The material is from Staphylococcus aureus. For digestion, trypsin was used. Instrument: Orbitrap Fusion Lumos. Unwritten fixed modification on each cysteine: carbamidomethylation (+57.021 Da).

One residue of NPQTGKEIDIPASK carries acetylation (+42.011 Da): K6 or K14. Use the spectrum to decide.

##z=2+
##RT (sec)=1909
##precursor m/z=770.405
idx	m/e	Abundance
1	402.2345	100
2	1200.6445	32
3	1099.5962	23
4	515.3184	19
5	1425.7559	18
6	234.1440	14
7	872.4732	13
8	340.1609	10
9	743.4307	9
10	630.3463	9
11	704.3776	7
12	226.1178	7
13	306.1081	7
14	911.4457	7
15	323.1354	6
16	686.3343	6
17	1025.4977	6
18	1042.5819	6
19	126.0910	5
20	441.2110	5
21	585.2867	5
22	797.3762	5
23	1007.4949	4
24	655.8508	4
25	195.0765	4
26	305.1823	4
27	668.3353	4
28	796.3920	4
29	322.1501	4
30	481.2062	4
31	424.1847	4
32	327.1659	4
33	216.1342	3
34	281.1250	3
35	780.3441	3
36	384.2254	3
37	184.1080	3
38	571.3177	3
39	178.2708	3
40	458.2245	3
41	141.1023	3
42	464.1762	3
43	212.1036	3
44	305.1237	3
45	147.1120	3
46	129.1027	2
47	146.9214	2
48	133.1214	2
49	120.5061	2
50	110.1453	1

Take y2 at 234.1440, y4 at 402.2345 and y5 at 515.3184: this evidence fits K6 and not K14. Modification site K6, peptide NPQTGK[Acetyl]EIDIPASK.

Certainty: 90%
Peak identities:
* 402.2345 = y4
* 1200.6445 = y11
* 1099.5962 = y10
* 515.3184 = y5
* 1425.7559 = y13
* 234.1440 = y2
* 872.4732 = y8
* 340.1609 = b3
* 743.4307 = y7
* 630.3463 = y6
* 704.3776 = y13-H2O²⁺
* 226.1178 = internal PQ
* 323.1354 = b3-NH3
* 1025.4977 = b9
* 1042.5819 = y9
* 126.0910 = Imm-K(ac)-NH3
* 441.2110 = b4
* 797.3762 = b7
* 655.8508 = y12-H2O²⁺
* 195.0765 = b2-NH3
* 305.1823 = y3
* 668.3353 = b6
* 322.1501 = b3-H2O
* 481.2062 = b5-NH3
* 424.1847 = b4-NH3
* 327.1659 = internal PQT
* 216.1342 = y2-H2O
* 780.3441 = b7-NH3
* 384.2254 = y4-H2O
* 184.1080 = a2
* 458.2245 = internal TGK[Acetyl]E
* 212.1036 = b2
* 147.1120 = y1
* 129.1027 = y1-H2O